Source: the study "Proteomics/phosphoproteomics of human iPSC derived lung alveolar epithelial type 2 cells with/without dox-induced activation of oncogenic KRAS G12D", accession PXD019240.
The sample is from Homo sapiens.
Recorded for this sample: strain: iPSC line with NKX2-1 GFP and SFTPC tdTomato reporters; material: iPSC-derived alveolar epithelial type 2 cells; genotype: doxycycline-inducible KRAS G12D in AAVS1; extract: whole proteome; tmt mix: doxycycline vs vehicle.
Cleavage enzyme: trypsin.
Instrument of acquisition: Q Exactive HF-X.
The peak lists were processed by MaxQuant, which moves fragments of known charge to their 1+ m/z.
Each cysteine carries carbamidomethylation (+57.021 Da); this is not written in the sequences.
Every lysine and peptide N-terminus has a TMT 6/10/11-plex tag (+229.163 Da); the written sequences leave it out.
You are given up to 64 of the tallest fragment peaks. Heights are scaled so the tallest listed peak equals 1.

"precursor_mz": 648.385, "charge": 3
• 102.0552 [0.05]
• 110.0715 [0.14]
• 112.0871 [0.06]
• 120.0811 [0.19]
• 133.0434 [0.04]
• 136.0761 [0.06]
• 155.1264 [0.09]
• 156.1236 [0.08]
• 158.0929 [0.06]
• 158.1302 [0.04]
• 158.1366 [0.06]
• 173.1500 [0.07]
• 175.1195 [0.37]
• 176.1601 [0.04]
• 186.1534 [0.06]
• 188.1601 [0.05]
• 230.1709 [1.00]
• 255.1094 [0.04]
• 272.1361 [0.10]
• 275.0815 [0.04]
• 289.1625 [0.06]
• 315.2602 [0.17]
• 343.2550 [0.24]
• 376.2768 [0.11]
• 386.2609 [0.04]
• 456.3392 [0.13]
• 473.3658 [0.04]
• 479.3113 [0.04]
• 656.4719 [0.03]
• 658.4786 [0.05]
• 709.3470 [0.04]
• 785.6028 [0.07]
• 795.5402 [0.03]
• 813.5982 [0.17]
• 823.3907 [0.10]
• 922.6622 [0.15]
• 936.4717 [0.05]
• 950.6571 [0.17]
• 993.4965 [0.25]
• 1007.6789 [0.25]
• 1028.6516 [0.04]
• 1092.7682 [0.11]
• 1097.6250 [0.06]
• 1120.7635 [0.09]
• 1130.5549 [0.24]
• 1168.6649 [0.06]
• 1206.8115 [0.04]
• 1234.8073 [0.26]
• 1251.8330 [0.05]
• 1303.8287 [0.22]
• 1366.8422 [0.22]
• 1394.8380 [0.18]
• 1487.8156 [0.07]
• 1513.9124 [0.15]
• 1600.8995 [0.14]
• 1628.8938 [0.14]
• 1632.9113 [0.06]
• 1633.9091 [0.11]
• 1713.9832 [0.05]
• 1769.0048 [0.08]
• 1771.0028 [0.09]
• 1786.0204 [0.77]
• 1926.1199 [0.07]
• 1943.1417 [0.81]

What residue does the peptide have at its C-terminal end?
Arginine, R.

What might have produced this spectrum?
- ILKHGINCFINR, 0.99

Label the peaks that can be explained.
175.1195 (y1), 289.1625 (y2), 709.3470 (y5), 823.3907 (y6), 936.4717 (y7), 993.4965 (y8), 1130.5549 (y9), 1487.8156 (y10), 1600.8995 (y11), 343.2550 (b1), 456.3392 (b2), 813.5982 (b3), 950.6571 (b4), 1007.6789 (b5), 1120.7635 (b6), 1234.8073 (b7), 1394.8380 (b8), 158.0929 (y1-NH3), 272.1361 (y2-NH3), 315.2602 (a1), 785.6028 (a3), 922.6622 (a4), 1092.7682 (a6), 1206.8115 (a7), 1366.8422 (a8), 1943.1417 (precursor), 275.0815 (NC internal), 110.0715 (imm H), 112.0871 (imm R-NH3), 120.0811 (imm F), 133.0434 (imm C(cam)), 230.1709 (whole tag)

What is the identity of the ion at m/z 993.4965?
Ion: y8. m/z: 993.4965. Corresponds to the last 8 residues (GINCFINR), charge 1+.

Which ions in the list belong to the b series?
b1, b2, b3, b4, b5, b6, b7 and b8.

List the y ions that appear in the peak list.
y1, y2, y5, y6, y7, y8, y9, y10 and y11.